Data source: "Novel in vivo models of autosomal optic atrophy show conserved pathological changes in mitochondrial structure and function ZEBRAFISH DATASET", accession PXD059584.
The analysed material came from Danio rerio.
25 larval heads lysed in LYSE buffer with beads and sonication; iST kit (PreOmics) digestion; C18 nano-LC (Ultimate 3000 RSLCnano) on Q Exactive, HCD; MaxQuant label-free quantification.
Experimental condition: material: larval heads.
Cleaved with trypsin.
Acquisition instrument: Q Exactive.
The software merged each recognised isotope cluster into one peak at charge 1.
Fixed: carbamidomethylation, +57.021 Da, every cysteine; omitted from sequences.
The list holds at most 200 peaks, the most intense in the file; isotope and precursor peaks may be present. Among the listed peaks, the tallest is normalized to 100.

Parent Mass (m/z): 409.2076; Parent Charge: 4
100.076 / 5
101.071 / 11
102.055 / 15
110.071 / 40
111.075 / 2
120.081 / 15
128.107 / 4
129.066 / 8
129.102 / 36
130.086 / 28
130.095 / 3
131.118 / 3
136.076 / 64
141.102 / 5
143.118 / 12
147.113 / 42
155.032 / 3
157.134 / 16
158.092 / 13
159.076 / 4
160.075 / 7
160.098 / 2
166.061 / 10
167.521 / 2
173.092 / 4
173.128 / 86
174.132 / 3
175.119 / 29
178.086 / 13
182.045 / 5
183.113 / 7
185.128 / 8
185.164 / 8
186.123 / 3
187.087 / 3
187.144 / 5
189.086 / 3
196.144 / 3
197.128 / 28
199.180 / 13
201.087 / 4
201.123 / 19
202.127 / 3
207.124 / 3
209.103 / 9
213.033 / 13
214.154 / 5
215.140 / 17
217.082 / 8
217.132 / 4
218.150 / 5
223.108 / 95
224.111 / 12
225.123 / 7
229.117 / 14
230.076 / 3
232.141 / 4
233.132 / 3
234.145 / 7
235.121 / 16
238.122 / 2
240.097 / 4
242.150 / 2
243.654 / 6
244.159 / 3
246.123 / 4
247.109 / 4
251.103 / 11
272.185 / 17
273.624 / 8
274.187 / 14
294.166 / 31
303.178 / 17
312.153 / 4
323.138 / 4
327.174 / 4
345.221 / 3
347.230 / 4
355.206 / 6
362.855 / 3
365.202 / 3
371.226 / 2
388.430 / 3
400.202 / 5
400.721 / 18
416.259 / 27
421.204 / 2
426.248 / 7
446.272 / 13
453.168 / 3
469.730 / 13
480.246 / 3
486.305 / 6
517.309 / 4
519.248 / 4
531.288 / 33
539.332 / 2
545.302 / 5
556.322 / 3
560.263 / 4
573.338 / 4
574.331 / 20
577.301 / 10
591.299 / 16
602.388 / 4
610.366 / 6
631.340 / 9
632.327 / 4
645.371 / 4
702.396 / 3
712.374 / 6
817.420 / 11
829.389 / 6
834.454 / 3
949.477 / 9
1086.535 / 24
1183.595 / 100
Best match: SYSIPHDSHALAHAK
Estimated confidence: 99%
Close rivals: nothing close
Modifications: none | Chemical formula: C72H108N22O22 | Calculated mass: 1632.8009 Da | Matched intensity: 39% | Backbone bonds with an ion: 11 of 14 | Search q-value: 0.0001 | Protein: Nebulin isoform X1 (neb, A0AC58GGB3) | Location: 4443-4457 | Neutral mass: 1632.801 Da | Order taken from the database: S1-Y2, S3-I4, S8-H9
Interpreted peaks: {"110.071": "imm H", "111.075": "imm H isotope", "129.102": "y1-18", "130.086": "y1-17", "136.076": "imm Y", "147.113": "y1", "201.123": "y2-17", "202.127": "y2-17 isotope", "218.150": "y2", "223.108": "a2", "224.111": "a2 isotope", "251.103": "b2", "355.206": "y3", "362.855": "y10^3+", "426.248": "y4", "539.332": "y5", "610.366": "y6", "817.420": "y8-17", "834.454": "y8", "949.477": "y9", "1086.535": "y10", "1183.595": "y11"}